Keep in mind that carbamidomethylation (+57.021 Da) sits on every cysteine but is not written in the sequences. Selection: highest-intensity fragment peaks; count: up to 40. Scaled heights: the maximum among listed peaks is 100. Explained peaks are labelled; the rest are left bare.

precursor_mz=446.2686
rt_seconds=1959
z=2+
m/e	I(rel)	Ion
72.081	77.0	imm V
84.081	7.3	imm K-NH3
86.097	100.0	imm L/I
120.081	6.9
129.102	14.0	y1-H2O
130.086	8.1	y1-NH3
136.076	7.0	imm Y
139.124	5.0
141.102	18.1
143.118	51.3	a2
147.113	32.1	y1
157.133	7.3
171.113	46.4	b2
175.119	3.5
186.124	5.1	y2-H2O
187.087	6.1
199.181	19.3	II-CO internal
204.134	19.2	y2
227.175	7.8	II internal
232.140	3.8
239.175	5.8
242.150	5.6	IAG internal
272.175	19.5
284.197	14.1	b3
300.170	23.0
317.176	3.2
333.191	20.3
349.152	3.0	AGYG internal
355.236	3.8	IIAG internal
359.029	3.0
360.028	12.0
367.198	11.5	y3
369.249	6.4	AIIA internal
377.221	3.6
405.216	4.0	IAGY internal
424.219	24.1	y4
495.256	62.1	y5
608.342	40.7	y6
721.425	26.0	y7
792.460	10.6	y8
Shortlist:
1. VAIIAGYGK, probability 99%
Elemental formula: C42H70N10O11
Precursor mass error: +0.1 ppm
Explained intensity: 81%
Bonds covered: 8 of 8
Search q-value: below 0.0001
Neutral mass: 890.523 Da
Residues whose order the peaks leave open: none

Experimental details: Species sampled: Sordaria macrospora. Proteins were subjected to digestion with trypsin.